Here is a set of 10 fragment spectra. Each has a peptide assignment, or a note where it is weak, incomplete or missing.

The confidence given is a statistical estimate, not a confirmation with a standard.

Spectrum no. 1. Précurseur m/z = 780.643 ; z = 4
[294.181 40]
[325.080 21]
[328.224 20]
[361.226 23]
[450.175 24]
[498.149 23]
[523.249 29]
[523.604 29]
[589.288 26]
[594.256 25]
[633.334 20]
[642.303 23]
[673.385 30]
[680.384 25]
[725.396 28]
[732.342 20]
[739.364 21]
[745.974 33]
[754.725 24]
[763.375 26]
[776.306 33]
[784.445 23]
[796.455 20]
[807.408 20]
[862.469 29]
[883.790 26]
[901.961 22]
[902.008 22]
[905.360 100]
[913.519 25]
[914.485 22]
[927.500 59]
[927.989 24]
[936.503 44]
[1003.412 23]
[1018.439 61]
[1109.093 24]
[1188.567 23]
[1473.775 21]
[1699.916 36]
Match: TILQMSLDHHIVTPLTAMVIENDAGDER, probability 0.60
Annotation:
[294.181 40] <unassigned>
[325.080 21] <unassigned>
[328.224 20] <b3>
[361.226 23] <unassigned>
[450.175 24] <unassigned>
[498.149 23] <unassigned>
[523.249 29] <unassigned>
[523.604 29] <unassigned>
[589.288 26] <unassigned>
[594.256 25] <unassigned>
[633.334 20] <unassigned>
[642.303 23] <unassigned>
[673.385 30] <unassigned>
[680.384 25] <unassigned>
[725.396 28] <unassigned>
[732.342 20] <unassigned>
[739.364 21] <unassigned>
[745.974 33] <unassigned>
[754.725 24] <unassigned>
[763.375 26] <unassigned>
[776.306 33] <y7>
[784.445 23] <unassigned>
[796.455 20] <unassigned>
[807.408 20] <unassigned>
[862.469 29] <unassigned>
[883.790 26] <unassigned>
[901.961 22] <unassigned>
[902.008 22] <unassigned>
[905.360 100] <y8>
[913.519 25] <unassigned>
[914.485 22] <unassigned>
[927.500 59] <b17-H2O^2>
[927.989 24] <b17-NH3^2>
[936.503 44] <b17^2>
[1003.412 23] <unassigned>
[1018.439 61] <y9>
[1109.093 24] <unassigned>
[1188.567 23] <unassigned>
[1473.775 21] <unassigned>
[1699.916 36] <b15>

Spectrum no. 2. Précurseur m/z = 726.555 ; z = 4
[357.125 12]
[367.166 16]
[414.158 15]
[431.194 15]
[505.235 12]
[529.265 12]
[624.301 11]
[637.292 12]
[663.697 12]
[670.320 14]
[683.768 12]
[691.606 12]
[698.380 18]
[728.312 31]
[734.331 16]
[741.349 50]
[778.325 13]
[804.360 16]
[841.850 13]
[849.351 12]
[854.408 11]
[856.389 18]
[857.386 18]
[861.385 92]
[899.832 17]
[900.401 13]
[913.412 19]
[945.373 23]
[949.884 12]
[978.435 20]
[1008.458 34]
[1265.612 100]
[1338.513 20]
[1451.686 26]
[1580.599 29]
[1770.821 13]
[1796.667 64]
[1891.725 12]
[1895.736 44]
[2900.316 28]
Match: HC[Carbamidomethyl]TDQQSENHEVDTDVFGASC[Carbamidomethyl]TTHK, probability 0.90
Annotation:
[357.125 12] <unassigned>
[367.166 16] <y6^2>
[414.158 15] <unassigned>
[431.194 15] <y8^2>
[505.235 12] <unassigned>
[529.265 12] <unassigned>
[624.301 11] <unassigned>
[637.292 12] <unassigned>
[663.697 12] <unassigned>
[670.320 14] <unassigned>
[683.768 12] <unassigned>
[691.606 12] <unassigned>
[698.380 18] <unassigned>
[728.312 31] <unassigned>
[734.331 16] <unassigned>
[741.349 50] <unassigned>
[778.325 13] <unassigned>
[804.360 16] <y7>
[841.850 13] <unassigned>
[849.351 12] <unassigned>
[854.408 11] <unassigned>
[856.389 18] <unassigned>
[857.386 18] <unassigned>
[861.385 92] <y8>
[899.832 17] <unassigned>
[900.401 13] <unassigned>
[913.412 19] <unassigned>
[945.373 23] <unassigned>
[949.884 12] <unassigned>
[978.435 20] <unassigned>
[1008.458 34] <y9>
[1265.612 100] <unassigned>
[1338.513 20] <unassigned>
[1451.686 26] <unassigned>
[1580.599 29] <b13>
[1770.821 13] <unassigned>
[1796.667 64] <b15>
[1891.725 12] <unassigned>
[1895.736 44] <b16>
[2900.316 28] <unassigned>

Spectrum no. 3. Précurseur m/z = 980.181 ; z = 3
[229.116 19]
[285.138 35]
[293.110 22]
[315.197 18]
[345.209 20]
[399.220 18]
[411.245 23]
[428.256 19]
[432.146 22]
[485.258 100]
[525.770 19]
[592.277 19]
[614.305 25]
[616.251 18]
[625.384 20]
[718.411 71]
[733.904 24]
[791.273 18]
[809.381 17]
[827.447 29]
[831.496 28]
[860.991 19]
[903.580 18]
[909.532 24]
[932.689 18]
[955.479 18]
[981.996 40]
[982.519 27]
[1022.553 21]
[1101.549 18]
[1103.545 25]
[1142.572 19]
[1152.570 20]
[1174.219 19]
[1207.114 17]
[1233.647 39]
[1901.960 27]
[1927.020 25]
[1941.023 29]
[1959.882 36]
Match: EVVVVATDYM[Oxidation]TYTVIDITSLVAGAVHR, probability 0.45
Annotation:
[229.116 19] <b2>
[285.138 35] <unassigned>
[293.110 22] <unassigned>
[315.197 18] <unassigned>
[345.209 20] <unassigned>
[399.220 18] <unassigned>
[411.245 23] <y3>
[428.256 19] <unassigned>
[432.146 22] <unassigned>
[485.258 100] <unassigned>
[525.770 19] <unassigned>
[592.277 19] <unassigned>
[614.305 25] <unassigned>
[616.251 18] <unassigned>
[625.384 20] <unassigned>
[718.411 71] <unassigned>
[733.904 24] <unassigned>
[791.273 18] <unassigned>
[809.381 17] <unassigned>
[827.447 29] <unassigned>
[831.496 28] <unassigned>
[860.991 19] <unassigned>
[903.580 18] <unassigned>
[909.532 24] <y9>
[932.689 18] <unassigned>
[955.479 18] <unassigned>
[981.996 40] <unassigned>
[982.519 27] <unassigned>
[1022.553 21] <unassigned>
[1101.549 18] <unassigned>
[1103.545 25] <unassigned>
[1142.572 19] <unassigned>
[1152.570 20] <unassigned>
[1174.219 19] <unassigned>
[1207.114 17] <y22^2>
[1233.647 39] <unassigned>
[1901.960 27] <unassigned>
[1927.020 25] <unassigned>
[1941.023 29] <unassigned>
[1959.882 36] <unassigned>

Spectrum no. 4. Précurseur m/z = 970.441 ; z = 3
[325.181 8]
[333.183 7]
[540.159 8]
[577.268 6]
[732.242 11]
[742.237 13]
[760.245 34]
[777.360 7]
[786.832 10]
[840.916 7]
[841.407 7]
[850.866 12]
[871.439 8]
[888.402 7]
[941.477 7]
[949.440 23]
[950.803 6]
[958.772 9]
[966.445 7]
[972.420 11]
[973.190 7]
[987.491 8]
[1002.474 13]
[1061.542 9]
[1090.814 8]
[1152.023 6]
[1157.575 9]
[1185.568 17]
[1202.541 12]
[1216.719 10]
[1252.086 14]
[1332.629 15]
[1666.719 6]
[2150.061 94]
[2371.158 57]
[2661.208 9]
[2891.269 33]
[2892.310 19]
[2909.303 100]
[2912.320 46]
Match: M[Oxidation]TC[Carbamidomethyl]MGYPGTTLDKVELDAETFAEWK, probability 0.45; or MTC[Carbamidomethyl]M[Oxidation]GYPGTTLDKVELDAETFAEWK, probability 0.15
Annotation (top candidate):
[325.181 8] <unassigned>
[333.183 7] <unassigned>
[540.159 8] <b4>
[577.268 6] <unassigned>
[732.242 11] <unassigned>
[742.237 13] <b6-H2O>
[760.245 34] <b6>
[777.360 7] <unassigned>
[786.832 10] <unassigned>
[840.916 7] <unassigned>
[841.407 7] <unassigned>
[850.866 12] <b15^2>
[871.439 8] <unassigned>
[888.402 7] <unassigned>
[941.477 7] <unassigned>
[949.440 23] <unassigned>
[950.803 6] <unassigned>
[958.772 9] <unassigned>
[966.445 7] <unassigned>
[972.420 11] <unassigned>
[973.190 7] <unassigned>
[987.491 8] <unassigned>
[1002.474 13] <unassigned>
[1061.542 9] <unassigned>
[1090.814 8] <unassigned>
[1152.023 6] <unassigned>
[1157.575 9] <unassigned>
[1185.568 17] <y21^2>
[1202.541 12] <unassigned>
[1216.719 10] <unassigned>
[1252.086 14] <unassigned>
[1332.629 15] <unassigned>
[1666.719 6] <unassigned>
[2150.061 94] <y19>
[2371.158 57] <unassigned>
[2661.208 9] <y23>
[2891.269 33] <unassigned>
[2892.310 19] <unassigned>
[2909.303 100] <prec>
[2912.320 46] <unassigned>

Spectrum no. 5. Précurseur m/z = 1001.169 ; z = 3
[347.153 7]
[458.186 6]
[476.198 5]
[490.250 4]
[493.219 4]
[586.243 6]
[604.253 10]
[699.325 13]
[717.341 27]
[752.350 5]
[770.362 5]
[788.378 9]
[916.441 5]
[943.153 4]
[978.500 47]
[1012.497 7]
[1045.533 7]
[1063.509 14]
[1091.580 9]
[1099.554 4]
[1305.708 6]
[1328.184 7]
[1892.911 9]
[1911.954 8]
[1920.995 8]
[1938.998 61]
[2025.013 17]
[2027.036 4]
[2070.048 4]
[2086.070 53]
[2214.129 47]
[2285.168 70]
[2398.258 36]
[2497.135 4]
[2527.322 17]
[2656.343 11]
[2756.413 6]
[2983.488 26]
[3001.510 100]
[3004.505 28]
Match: SSATEQLAQFPENHGVTILPSNLYQTR, probability 0.90
Annotation:
[347.153 7] <b4>
[458.186 6] <b5-H2O>
[476.198 5] <b5>
[490.250 4] <unassigned>
[493.219 4] <unassigned>
[586.243 6] <b6-H2O>
[604.253 10] <b6>
[699.325 13] <b7-H2O>
[717.341 27] <b7>
[752.350 5] <unassigned>
[770.362 5] <b8-H2O>
[788.378 9] <b8>
[916.441 5] <b9>
[943.153 4] <y25^3>
[978.500 47] <y8>
[1012.497 7] <b19^2>
[1045.533 7] <unassigned>
[1063.509 14] <b10>
[1091.580 9] <y9>
[1099.554 4] <unassigned>
[1305.708 6] <y11>
[1328.184 7] <y23^2>
[1892.911 9] <b18-H2O>
[1911.954 8] <unassigned>
[1920.995 8] <y17-H2O>
[1938.998 61] <y17>
[2025.013 17] <unassigned>
[2027.036 4] <unassigned>
[2070.048 4] <unassigned>
[2086.070 53] <y18>
[2214.129 47] <y19>
[2285.168 70] <y20>
[2398.258 36] <y21>
[2497.135 4] <unassigned>
[2527.322 17] <unassigned>
[2656.343 11] <unassigned>
[2756.413 6] <y24>
[2983.488 26] <unassigned>
[3001.510 100] <prec>
[3004.505 28] <unassigned>

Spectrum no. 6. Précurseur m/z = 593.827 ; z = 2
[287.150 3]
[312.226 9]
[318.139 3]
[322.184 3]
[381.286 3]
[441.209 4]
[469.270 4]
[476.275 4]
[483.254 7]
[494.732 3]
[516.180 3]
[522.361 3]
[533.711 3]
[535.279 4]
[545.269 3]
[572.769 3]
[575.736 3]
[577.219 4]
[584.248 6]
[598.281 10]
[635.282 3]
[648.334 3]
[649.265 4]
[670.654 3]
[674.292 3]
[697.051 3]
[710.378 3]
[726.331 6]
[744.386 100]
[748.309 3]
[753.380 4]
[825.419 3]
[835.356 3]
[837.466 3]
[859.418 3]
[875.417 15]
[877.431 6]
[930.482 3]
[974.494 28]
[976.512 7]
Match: IVVMPGGGITDK, probability 0.90
Annotation:
[287.150 3] <y6-NH3^2>
[312.226 9] <b3>
[318.139 3] <unassigned>
[322.184 3] <unassigned>
[381.286 3] <unassigned>
[441.209 4] <unassigned>
[469.270 4] <unassigned>
[476.275 4] <y4>
[483.254 7] <internal PGGGIT>
[494.732 3] <unassigned>
[516.180 3] <unassigned>
[522.361 3] <unassigned>
[533.711 3] <unassigned>
[535.279 4] <unassigned>
[545.269 3] <unassigned>
[572.769 3] <unassigned>
[575.736 3] <unassigned>
[577.219 4] <unassigned>
[584.248 6] <unassigned>
[598.281 10] <unassigned>
[635.282 3] <unassigned>
[648.334 3] <unassigned>
[649.265 4] <unassigned>
[670.654 3] <unassigned>
[674.292 3] <unassigned>
[697.051 3] <unassigned>
[710.378 3] <unassigned>
[726.331 6] <unassigned>
[744.386 100] <y8>
[748.309 3] <unassigned>
[753.380 4] <unassigned>
[825.419 3] <unassigned>
[835.356 3] <unassigned>
[837.466 3] <unassigned>
[859.418 3] <unassigned>
[875.417 15] <y9>
[877.431 6] <unassigned>
[930.482 3] <unassigned>
[974.494 28] <y10>
[976.512 7] <unassigned>

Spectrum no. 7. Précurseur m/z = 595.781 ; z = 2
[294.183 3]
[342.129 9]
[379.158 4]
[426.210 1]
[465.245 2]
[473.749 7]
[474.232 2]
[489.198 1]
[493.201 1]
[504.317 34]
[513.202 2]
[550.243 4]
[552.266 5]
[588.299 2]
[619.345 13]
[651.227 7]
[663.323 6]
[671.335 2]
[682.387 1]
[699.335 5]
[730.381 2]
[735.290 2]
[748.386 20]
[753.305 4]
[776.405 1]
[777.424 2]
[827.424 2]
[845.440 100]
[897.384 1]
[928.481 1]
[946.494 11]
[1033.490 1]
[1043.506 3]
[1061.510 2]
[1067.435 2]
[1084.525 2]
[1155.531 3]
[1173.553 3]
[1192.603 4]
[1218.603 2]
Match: EDTPEDPLFK, probability 0.99
Annotation:
[294.183 3] <y2>
[342.129 9] <internal PED>
[379.158 4] <unassigned>
[426.210 1] <unassigned>
[465.245 2] <unassigned>
[473.749 7] <y8^2>
[474.232 2] <unassigned>
[489.198 1] <unassigned>
[493.201 1] <unassigned>
[504.317 34] <y4>
[513.202 2] <unassigned>
[550.243 4] <unassigned>
[552.266 5] <internal PEDPL>
[588.299 2] <unassigned>
[619.345 13] <y5>
[651.227 7] <unassigned>
[663.323 6] <unassigned>
[671.335 2] <unassigned>
[682.387 1] <unassigned>
[699.335 5] <internal PEDPLF>
[730.381 2] <y6-H2O>
[735.290 2] <unassigned>
[748.386 20] <y6>
[753.305 4] <unassigned>
[776.405 1] <unassigned>
[777.424 2] <unassigned>
[827.424 2] <y7-H2O>
[845.440 100] <y7>
[897.384 1] <b8>
[928.481 1] <y8-H2O>
[946.494 11] <y8>
[1033.490 1] <unassigned>
[1043.506 3] <y9-H2O>
[1061.510 2] <y9>
[1067.435 2] <unassigned>
[1084.525 2] <unassigned>
[1155.531 3] <unassigned>
[1173.553 3] <unassigned>
[1192.603 4] <unassigned>
[1218.603 2] <unassigned>

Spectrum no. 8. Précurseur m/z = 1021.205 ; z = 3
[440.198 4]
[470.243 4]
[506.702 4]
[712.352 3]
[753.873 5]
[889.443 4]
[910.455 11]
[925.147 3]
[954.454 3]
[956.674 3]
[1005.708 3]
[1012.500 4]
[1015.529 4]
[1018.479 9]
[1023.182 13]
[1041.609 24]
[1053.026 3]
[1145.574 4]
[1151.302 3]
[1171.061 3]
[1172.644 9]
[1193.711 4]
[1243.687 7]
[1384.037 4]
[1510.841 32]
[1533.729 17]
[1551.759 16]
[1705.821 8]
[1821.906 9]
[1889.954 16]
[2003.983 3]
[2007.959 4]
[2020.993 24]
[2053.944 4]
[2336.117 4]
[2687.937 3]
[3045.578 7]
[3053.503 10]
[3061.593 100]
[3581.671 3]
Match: FPSNSPVTHVAANTQPGLAMPAVITVTANR, probability 0.60
Annotation:
[440.198 4] <unassigned>
[470.243 4] <internal PGLAM>
[506.702 4] <unassigned>
[712.352 3] <b14^2>
[753.873 5] <unassigned>
[889.443 4] <unassigned>
[910.455 11] <unassigned>
[925.147 3] <unassigned>
[954.454 3] <unassigned>
[956.674 3] <unassigned>
[1005.708 3] <unassigned>
[1012.500 4] <unassigned>
[1015.529 4] <prec-NH3^3>
[1018.479 9] <unassigned>
[1023.182 13] <unassigned>
[1041.609 24] <y10>
[1053.026 3] <unassigned>
[1145.574 4] <unassigned>
[1151.302 3] <unassigned>
[1171.061 3] <unassigned>
[1172.644 9] <y11>
[1193.711 4] <unassigned>
[1243.687 7] <y12>
[1384.037 4] <unassigned>
[1510.841 32] <y15>
[1533.729 17] <b15-H2O>
[1551.759 16] <b15>
[1705.821 8] <b17>
[1821.906 9] <unassigned>
[1889.954 16] <b19>
[2003.983 3] <b20-NH3>
[2007.959 4] <unassigned>
[2020.993 24] <b20>
[2053.944 4] <unassigned>
[2336.117 4] <unassigned>
[2687.937 3] <unassigned>
[3045.578 7] <unassigned>
[3053.503 10] <unassigned>
[3061.593 100] <prec>
[3581.671 3] <unassigned>

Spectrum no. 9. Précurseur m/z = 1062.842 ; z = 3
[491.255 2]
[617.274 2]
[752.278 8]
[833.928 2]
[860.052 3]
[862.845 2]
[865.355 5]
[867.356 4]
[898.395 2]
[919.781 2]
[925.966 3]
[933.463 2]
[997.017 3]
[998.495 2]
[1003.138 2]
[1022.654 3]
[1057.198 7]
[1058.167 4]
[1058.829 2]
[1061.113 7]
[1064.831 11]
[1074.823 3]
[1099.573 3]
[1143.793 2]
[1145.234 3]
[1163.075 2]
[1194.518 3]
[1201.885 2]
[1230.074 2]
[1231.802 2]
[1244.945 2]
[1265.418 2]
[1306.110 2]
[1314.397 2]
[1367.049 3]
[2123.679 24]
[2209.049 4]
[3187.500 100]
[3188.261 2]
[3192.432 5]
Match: MGIDLVHDEAEKELLAEVDTILC[Carbamidomethyl]C[Carbamidomethyl]QER, probability 0.60
Annotation:
[491.255 2] <unassigned>
[617.274 2] <unassigned>
[752.278 8] <y5>
[833.928 2] <unassigned>
[860.052 3] <unassigned>
[862.845 2] <unassigned>
[865.355 5] <y6>
[867.356 4] <unassigned>
[898.395 2] <unassigned>
[919.781 2] <unassigned>
[925.966 3] <unassigned>
[933.463 2] <unassigned>
[997.017 3] <b18^2>
[998.495 2] <unassigned>
[1003.138 2] <unassigned>
[1022.654 3] <unassigned>
[1057.198 7] <unassigned>
[1058.167 4] <unassigned>
[1058.829 2] <unassigned>
[1061.113 7] <unassigned>
[1064.831 11] <unassigned>
[1074.823 3] <unassigned>
[1099.573 3] <unassigned>
[1143.793 2] <unassigned>
[1145.234 3] <unassigned>
[1163.075 2] <unassigned>
[1194.518 3] <y9>
[1201.885 2] <unassigned>
[1230.074 2] <unassigned>
[1231.802 2] <unassigned>
[1244.945 2] <unassigned>
[1265.418 2] <unassigned>
[1306.110 2] <unassigned>
[1314.397 2] <unassigned>
[1367.049 3] <unassigned>
[2123.679 24] <unassigned>
[2209.049 4] <b20>
[3187.500 100] <unassigned>
[3188.261 2] <unassigned>
[3192.432 5] <unassigned>

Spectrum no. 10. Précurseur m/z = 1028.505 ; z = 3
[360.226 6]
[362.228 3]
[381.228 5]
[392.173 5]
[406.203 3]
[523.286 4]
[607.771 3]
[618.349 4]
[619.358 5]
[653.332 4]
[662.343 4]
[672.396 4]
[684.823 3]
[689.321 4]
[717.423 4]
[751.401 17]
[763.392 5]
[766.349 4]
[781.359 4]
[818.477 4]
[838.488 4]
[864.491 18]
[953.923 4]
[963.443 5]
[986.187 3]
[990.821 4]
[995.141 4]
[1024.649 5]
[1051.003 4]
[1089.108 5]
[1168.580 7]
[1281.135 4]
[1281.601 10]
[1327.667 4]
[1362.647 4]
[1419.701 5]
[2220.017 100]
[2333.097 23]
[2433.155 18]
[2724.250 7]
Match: VFLYEVLPEAPFFLEC[Carbamidomethyl]NSFTSPDPHK, probability 0.60
Annotation:
[360.226 6] <b3>
[362.228 3] <unassigned>
[381.228 5] <y3>
[392.173 5] <unassigned>
[406.203 3] <unassigned>
[523.286 4] <b4>
[607.771 3] <unassigned>
[618.349 4] <unassigned>
[619.358 5] <unassigned>
[653.332 4] <unassigned>
[662.343 4] <unassigned>
[672.396 4] <unassigned>
[684.823 3] <unassigned>
[689.321 4] <unassigned>
[717.423 4] <unassigned>
[751.401 17] <b6>
[763.392 5] <unassigned>
[766.349 4] <y13^2>
[781.359 4] <unassigned>
[818.477 4] <unassigned>
[838.488 4] <unassigned>
[864.491 18] <b7>
[953.923 4] <unassigned>
[963.443 5] <unassigned>
[986.187 3] <unassigned>
[990.821 4] <unassigned>
[995.141 4] <unassigned>
[1024.649 5] <unassigned>
[1051.003 4] <unassigned>
[1089.108 5] <unassigned>
[1168.580 7] <unassigned>
[1281.135 4] <unassigned>
[1281.601 10] <unassigned>
[1327.667 4] <unassigned>
[1362.647 4] <y23^2>
[1419.701 5] <unassigned>
[2220.017 100] <y19>
[2333.097 23] <y20>
[2433.155 18] <unassigned>
[2724.250 7] <y23>

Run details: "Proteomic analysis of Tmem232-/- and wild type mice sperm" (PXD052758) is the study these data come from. organism=Mus musculus. Digestion protease: trypsin. Which instrument? timsTOF Pro. Note that fragments of known charge are reported as if singly charged.